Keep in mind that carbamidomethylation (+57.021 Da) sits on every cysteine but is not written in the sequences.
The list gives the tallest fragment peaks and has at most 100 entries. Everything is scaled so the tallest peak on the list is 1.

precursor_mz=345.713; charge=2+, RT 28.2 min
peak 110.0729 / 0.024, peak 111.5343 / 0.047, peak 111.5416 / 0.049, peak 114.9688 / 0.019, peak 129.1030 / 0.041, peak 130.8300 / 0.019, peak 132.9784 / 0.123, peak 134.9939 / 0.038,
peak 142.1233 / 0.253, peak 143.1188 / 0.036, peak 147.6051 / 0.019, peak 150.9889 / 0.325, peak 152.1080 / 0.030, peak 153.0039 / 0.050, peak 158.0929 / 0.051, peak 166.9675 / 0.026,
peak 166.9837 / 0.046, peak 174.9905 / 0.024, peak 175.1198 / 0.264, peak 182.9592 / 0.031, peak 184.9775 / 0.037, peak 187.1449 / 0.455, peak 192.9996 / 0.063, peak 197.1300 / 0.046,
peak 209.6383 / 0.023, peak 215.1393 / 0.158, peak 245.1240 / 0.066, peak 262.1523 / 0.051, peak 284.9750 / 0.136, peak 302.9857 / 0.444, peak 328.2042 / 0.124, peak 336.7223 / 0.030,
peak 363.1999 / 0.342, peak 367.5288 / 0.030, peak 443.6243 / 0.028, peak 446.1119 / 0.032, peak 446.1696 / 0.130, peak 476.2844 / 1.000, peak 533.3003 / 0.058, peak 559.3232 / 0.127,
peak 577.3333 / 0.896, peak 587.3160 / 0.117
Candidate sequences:
- LTITSR (confidence 45%)
- LTLTSR (confidence 45%)
- ITLTSR (confidence 10%)
These differ only by I and L, which have the same mass.
Measured neutral mass: 689.411 Da
Marked peaks for the first candidate: 158.0929 [y1-17] | 175.1198 [y1] | 187.1449 [a2] | 197.1300 [b2-18] | 215.1393 [b2] | 245.1240 [y2-17] | 262.1523 [y2] | 363.1999 [y3] | 476.2844 [y4] | 559.3232 [y5-18] | 577.3333 [y5]

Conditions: The analysed material came from Homo sapiens. Enzyme used for proteolysis: trypsin. Fragmentation = HCD.